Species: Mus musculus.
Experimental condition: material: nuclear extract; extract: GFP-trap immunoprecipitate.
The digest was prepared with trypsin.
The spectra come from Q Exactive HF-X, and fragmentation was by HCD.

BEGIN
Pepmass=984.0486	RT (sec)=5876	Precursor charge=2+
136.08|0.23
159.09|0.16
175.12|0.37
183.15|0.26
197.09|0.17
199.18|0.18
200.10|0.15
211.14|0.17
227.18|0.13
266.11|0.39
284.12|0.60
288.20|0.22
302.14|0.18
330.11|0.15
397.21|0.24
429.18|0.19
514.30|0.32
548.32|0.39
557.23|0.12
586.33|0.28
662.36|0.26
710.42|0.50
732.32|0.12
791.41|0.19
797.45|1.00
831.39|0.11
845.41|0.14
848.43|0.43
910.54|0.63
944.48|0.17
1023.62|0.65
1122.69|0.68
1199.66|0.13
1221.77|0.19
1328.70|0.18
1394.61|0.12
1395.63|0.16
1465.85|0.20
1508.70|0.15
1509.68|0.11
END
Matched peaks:
175.12	y1
288.20	y2
514.30	y4
710.42	y6
797.45	y7
910.54	y8
1023.62	y9
1122.69	y10
1221.77	y11
227.18	b2
845.41	b8
944.48	b9
199.18	a2
Possible sequences:
1. LLGSMDEVVLLSPVPELR, probability 99%
Modifications: none; Calculated mass: 1966.0809 Da; Mass error: +0.9 ppm; Share of listed intensity explained: 47%; Bonds covered: 10 of 17; Protein: Anaphase-promoting complex subunit 1 (Anapc1, P53995); Residues: 544-561; Taxon: Mus musculus; Measured neutral mass: 1966.083 Da; Order not fixed by the main ion series: G3-E7, P13-V14, P15-E16